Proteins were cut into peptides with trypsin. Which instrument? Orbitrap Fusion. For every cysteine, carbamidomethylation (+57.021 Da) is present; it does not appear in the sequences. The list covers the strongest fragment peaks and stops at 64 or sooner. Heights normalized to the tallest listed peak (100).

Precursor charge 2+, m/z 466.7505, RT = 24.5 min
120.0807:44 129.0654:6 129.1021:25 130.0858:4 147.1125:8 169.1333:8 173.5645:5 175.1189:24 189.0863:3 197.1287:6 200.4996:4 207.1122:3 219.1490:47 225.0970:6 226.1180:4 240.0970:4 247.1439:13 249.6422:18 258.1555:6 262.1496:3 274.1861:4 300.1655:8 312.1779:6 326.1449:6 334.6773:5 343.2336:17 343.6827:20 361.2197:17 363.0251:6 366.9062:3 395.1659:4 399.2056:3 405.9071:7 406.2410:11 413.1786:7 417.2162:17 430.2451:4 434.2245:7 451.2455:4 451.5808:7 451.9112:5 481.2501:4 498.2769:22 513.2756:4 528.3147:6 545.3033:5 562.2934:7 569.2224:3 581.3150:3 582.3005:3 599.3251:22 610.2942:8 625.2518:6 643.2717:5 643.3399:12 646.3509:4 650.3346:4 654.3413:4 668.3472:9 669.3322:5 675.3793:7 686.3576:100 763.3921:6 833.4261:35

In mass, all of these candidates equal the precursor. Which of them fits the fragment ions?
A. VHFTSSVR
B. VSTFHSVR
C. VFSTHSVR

The answer is C. The b and y ions that match come to 5 for A, 7 for B and 12 for C.

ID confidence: near certain
Interpreted peaks:
m/z 686.36: y6
m/z 219.15: a2
m/z 120.08: imm(F)
m/z 833.43: y7
m/z 175.12: y1
m/z 599.33: y5
m/z 498.28: y4
m/z 343.68: y6(2+)
m/z 249.64: y4(2+)
m/z 361.22: y3
m/z 417.22: y7(2+)
m/z 247.14: b2
m/z 668.35: y6-H2O
m/z 300.17: y5(2+)
m/z 413.18: int. STHS
m/z 225.10: int. HS
m/z 326.14: int. STH
m/z 334.68: y6-H2O(2+)
m/z 669.33: y6-NH3
m/z 274.19: y2
m/z 481.25: y4-NH3
m/z 581.32: y5-H2O
m/z 582.30: y5-NH3
m/z 189.09: int. ST